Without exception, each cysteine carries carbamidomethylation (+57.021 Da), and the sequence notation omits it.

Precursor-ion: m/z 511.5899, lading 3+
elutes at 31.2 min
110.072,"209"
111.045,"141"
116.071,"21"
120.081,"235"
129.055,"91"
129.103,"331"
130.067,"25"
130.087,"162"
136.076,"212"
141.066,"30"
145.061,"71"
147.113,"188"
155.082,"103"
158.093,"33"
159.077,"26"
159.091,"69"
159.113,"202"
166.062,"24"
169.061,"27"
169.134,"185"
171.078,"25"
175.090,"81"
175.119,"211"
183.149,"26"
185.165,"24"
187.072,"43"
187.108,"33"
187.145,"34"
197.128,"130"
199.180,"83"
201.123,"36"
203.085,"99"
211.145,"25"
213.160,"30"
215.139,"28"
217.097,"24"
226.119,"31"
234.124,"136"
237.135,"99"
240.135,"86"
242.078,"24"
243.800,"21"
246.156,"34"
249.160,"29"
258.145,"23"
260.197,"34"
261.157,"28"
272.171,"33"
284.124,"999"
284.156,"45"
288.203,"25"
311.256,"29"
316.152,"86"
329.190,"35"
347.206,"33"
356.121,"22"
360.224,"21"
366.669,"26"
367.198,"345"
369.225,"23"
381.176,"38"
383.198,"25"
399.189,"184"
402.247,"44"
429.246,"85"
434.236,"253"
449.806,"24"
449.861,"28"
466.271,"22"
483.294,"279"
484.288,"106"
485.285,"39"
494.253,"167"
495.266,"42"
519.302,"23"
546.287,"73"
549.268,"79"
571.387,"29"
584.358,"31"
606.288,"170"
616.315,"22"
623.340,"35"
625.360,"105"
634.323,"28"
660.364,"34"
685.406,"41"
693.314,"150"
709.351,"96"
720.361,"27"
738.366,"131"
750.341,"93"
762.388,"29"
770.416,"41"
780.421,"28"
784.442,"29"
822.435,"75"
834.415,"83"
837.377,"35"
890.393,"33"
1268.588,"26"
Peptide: PVSDLLASGSGDSTAR [firm, 99%]
Calculated mass: 1531.7478 Da
Share of listed intensity explained: 27%
Backbone bonds with an ion: 13 of 15
Neutral mass: 1531.748 Da
Residues whose order the peaks leave open: P1-V2
Fragment assignments: 434.24 = y4, 175.12 = y1, 169.13 = a2, 399.19 = b4, 606.29 = y6, 494.25 = b5-18, 693.31 = y7, 197.13 = b2, 625.36 = b6, 709.35 = y15-18^2+, 750.34 = y8, 316.15 = int. SDL, 549.27 = y5, 822.44 = b9-18, 284.16 = b3, 381.18 = b4-18, 837.38 = y9, 329.19 = y3-18, 246.16 = y2, 158.09 = y1-17, 347.21 = y3, 890.39 = y10-18, 366.67 = y8-18^2+

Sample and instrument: The biological material was derived from Homo sapiens. Acquired with HCD fragmentation.